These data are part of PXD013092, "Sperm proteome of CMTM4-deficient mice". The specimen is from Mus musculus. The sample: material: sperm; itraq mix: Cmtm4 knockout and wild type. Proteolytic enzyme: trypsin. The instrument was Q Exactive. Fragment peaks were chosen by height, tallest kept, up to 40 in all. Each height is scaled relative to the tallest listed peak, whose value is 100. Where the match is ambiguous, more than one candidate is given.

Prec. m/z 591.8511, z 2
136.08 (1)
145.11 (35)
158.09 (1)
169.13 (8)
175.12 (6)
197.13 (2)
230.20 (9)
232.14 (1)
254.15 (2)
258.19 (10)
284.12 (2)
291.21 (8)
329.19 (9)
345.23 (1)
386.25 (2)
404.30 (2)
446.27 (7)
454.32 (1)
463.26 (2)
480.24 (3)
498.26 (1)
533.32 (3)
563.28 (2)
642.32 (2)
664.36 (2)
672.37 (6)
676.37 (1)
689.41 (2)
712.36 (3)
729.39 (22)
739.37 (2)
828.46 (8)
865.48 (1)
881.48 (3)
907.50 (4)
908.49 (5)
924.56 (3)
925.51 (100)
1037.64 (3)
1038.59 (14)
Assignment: (itraq4)-IPVGPETLGR - 0.99
Theoretical neutral mass: 1181.6890 Da
Intensity explained: 80%
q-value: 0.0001
Protein match: ATP synthase F(1) complex catalytic subunit beta, mitochondrial (Atp5f1b, P56480)
Taxon: Mus musculus
Observed mass: 1181.688 Da
Order not shown by the fragments: P5-E6
Assigned peaks: 925.51 is y9; 145.11 is cleaved tag; 729.39 is y7; 258.19 is b1; 230.20 is a1; 169.13 is int PV-28; 828.46 is y8; 446.27 is y4; 672.37 is y6; 175.12 is y1; 908.49 is y9-17; 907.50 is y9-18; 480.24 is int PVGPE; 712.36 is y7-17; 197.13 is int PV; 254.15 is int PVG; 463.26 is y9^2+; 284.12 is int GPE; 454.32 is b3; 345.23 is y3; 232.14 is y2; 158.09 is y1-17; 498.26 is int PETLG